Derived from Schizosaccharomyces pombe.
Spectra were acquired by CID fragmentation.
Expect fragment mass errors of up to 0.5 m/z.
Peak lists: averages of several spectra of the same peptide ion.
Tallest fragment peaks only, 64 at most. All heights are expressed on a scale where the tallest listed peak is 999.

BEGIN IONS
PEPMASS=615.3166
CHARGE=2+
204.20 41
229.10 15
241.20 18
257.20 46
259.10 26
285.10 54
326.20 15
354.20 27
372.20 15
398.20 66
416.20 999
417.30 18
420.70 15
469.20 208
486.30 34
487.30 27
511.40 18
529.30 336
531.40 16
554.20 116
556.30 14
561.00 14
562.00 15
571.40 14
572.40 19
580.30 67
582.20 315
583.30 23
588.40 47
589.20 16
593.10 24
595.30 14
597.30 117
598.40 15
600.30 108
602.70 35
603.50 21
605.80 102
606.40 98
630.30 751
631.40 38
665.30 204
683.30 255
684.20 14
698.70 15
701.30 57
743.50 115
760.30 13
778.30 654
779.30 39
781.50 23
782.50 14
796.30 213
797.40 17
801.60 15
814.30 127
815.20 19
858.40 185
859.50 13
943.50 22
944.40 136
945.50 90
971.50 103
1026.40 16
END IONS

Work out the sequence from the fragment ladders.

The 2+ precursor at m/z 615.3166 corresponds to a neutral mass of 1228.619 Da.

y series, reading in from the C-terminus, initial value water plus a proton (19.018):
y2 204.20: +185.18 = a gap that could be A + N, or G + K/Q
y4 416.20: +212.00 = a gap that could be D + P, or L/I + V
y5 529.30: +113.10 = L/I
y6 630.30: +101.00 = T
y7 743.50: +113.20 = L/I
y8 858.40: +114.90 = D
y9 971.50: +113.10 = L/I
Beyond the last y ion, up to the whole peptide (MH+): 258.13 = possibly E + E

With a proton (1.007) as the starting point, the b ladder from the N-terminus reads:
b2 259.10: +258.09 = possibly E + E
b 600.30: +341.20 = an unresolved gap
b 701.30: +101.00 = T
b 814.30: +113.00 = L/I

These steps get as far as [258.09]LDLTL[212.00][185.18], leaving the gaps open. Read L as L or I.

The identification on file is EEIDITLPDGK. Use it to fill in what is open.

The gap of 258.09 is EE, calculated 258.085.
The gap of 212.00 is PD, calculated 212.080.
The gap of 185.18 is GK, calculated 185.116.
Its calculated mass is 1228.619 Da, and the precursor gives 1228.619.

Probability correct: 99%
Ions assigned:
204.20  y2
259.10  b2
354.20  b3-H2O
398.20  y4-H2O
416.20  y4
417.30  y4 iso1
469.20  b4-H2O
486.30  y9(2+)
529.30  y5
582.20  b5-H2O
583.30  b5-H2O iso1
600.30  b5
606.40  parent-H2O(2+)
630.30  y6
631.40  y6 iso1
683.30  b6-H2O
684.20  b6-H2O iso1
701.30  b6
743.50  y7
796.30  b7-H2O
797.40  b7-H2O iso1
814.30  b7
815.20  b7 iso1
858.40  y8
859.50  y8 iso1
971.50  y9